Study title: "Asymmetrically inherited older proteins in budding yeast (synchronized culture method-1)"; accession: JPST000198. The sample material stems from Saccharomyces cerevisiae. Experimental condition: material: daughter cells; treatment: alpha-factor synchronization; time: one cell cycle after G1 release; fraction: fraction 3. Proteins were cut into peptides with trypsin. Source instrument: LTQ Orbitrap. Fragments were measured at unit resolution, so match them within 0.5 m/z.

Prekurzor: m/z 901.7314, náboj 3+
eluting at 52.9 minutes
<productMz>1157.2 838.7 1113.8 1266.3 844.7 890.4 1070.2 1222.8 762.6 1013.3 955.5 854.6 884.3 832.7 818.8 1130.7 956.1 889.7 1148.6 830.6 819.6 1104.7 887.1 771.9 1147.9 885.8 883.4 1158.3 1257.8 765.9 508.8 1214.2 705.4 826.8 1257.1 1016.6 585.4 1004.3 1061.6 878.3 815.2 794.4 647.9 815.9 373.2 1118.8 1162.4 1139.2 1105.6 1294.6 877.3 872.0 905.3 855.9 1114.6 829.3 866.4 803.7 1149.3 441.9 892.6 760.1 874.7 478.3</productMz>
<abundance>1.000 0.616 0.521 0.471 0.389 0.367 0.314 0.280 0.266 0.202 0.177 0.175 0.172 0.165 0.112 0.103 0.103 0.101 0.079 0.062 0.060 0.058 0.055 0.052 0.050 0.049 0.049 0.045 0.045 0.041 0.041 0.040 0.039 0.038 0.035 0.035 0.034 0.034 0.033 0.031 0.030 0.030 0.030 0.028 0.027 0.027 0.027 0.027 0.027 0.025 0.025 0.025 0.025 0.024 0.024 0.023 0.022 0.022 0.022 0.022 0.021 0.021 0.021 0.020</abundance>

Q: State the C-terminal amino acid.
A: It is arginine (R).

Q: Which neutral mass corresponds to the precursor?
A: 2702.172 Da, found by subtracting 1.00728 from the m/z and multiplying the difference by 3.

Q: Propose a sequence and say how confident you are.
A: TASMSSNDTTAINDYDTTNDKNPAR
Est. probability: 0.99

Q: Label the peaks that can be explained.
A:
- 1157.2: y(21)++
- 1113.8: y(20)++
- 1266.3: y(23)++
- 844.7: b(16)++ or y(23)+++
- 1070.2: y(19)++
- 1222.8: y(22)++
- 762.6: y(13)++
- 1013.3: y(18)++
- 955.5: y(17)++
- 854.6: y(15)++
- 818.8: y(14)++
- 1016.6: y(9)
- 585.4: y(5)
- 878.3: b(9)-NH3
- 794.4: b(8)
- 373.2: b(4)-H2O
- 877.3: b(9)-H2O
- 478.3: b(5)

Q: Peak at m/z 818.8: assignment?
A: What appears at m/z 818.8 is y(14)++, namely the last 14 residues (INDYDTTNDKNPAR), charge 2+.